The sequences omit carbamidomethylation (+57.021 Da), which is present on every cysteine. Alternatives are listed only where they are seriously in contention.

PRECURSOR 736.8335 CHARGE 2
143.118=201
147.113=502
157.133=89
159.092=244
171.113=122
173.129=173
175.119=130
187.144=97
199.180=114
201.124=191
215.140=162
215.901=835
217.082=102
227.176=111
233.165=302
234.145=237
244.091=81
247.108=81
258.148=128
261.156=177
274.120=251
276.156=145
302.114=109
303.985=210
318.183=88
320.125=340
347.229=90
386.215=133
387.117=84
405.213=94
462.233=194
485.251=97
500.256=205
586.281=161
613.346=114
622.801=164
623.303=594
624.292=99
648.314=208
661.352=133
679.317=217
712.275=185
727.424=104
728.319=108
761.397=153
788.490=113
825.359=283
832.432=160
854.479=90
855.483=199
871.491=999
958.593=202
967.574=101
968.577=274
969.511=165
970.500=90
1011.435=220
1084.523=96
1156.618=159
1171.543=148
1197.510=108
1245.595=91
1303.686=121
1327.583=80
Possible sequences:
- DWSDHALWWEK	99%
Mods: none | Elemental formula: C70H89N17O19 | Intensity explained: 31% | Cleavages seen: 10 of 10 | From protein: FERM domain containing kindlin 2 (FERMT2, A0AAA9SXS5) | Taxon: Bos taurus | Neutral mass: 1471.652 Da | Residues the ladder does not order: none
Assignments:
143.118=201 "unassigned"
147.113=502 "y1"
157.133=89 "unassigned"
159.092=244 "immonium W"
171.113=122 "unassigned"
173.129=173 "unassigned"
175.119=130 "unassigned"
187.144=97 "unassigned"
199.180=114 "unassigned"
201.124=191 "unassigned"
215.140=162 "unassigned"
215.901=835 "unassigned"
217.082=102 "unassigned"
227.176=111 "unassigned"
233.165=302 "unassigned"
234.145=237 "unassigned"
244.091=81 "unassigned"
247.108=81 "unassigned"
258.148=128 "y2-H2O"
261.156=177 "unassigned"
274.120=251 "a2"
276.156=145 "y2"
302.114=109 "b2"
303.985=210 "unassigned"
318.183=88 "unassigned"
320.125=340 "unassigned"
347.229=90 "unassigned"
386.215=133 "unassigned"
387.117=84 "unassigned"
405.213=94 "unassigned"
462.233=194 "y3"
485.251=97 "y7(2+)"
500.256=205 "unassigned"
586.281=161 "y9(2+)"
613.346=114 "unassigned"
622.801=164 "unassigned"
623.303=594 "unassigned"
624.292=99 "unassigned"
648.314=208 "y4"
661.352=133 "unassigned"
679.317=217 "y10(2+)"
712.275=185 "b6"
727.424=104 "unassigned"
728.319=108 "p-NH3(2+)"
761.397=153 "y5"
788.490=113 "unassigned"
825.359=283 "b7"
832.432=160 "y6"
854.479=90 "unassigned"
855.483=199 "unassigned"
871.491=999 "unassigned"
958.593=202 "unassigned"
967.574=101 "unassigned"
968.577=274 "unassigned"
969.511=165 "unassigned"
970.500=90 "unassigned"
1011.435=220 "b8"
1084.523=96 "y8"
1156.618=159 "unassigned"
1171.543=148 "y9"
1197.510=108 "b9"
1245.595=91 "unassigned"
1303.686=121 "unassigned"
1327.583=80 "unassigned"
Looks chimeric with: AVFGDLPLGAGTVEK (2+, m/z 737.40): 171.113 is b2, 318.183 is b3, 661.352 is y7, 871.491 is y9, 1156.618 is y12, 1303.686 is y13

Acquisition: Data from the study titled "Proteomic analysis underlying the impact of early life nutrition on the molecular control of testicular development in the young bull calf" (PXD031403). In terms of species, the sample is from Bos taurus. The sample: material: testes parenchyma. The peptides come from proteins digested with trypsin. Which instrument and fragmentation? Q Exactive and HCD.